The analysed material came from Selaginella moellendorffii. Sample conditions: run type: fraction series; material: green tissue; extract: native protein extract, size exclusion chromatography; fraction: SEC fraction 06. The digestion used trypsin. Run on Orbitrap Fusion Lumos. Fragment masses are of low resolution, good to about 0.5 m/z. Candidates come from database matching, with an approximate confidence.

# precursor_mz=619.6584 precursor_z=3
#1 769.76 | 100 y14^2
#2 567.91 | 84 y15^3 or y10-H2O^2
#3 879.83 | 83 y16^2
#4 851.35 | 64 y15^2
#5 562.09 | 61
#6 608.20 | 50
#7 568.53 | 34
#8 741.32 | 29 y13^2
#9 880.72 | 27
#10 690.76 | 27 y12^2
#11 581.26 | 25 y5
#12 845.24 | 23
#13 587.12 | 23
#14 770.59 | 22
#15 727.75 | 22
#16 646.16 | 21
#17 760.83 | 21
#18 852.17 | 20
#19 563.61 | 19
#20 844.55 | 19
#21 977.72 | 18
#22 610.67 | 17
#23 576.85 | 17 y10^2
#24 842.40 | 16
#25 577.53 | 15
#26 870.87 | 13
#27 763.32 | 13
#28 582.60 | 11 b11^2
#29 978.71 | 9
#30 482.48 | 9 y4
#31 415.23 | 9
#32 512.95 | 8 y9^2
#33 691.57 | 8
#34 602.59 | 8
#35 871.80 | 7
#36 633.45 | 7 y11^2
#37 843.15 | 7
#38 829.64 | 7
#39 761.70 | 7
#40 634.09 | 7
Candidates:
1) VGYGTNIQDNTLVHVAR: 0.99
Chemical formula: C80H129N25O26 | Error: -0.4 ppm | Intensity explained: 47% | Cleavages seen: 11 of 16 | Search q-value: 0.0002 | Organism: Selaginella moellendorffii | Neutral mass: 1855.953 Da | Residues the ladder does not order: D9-T11, H14-R17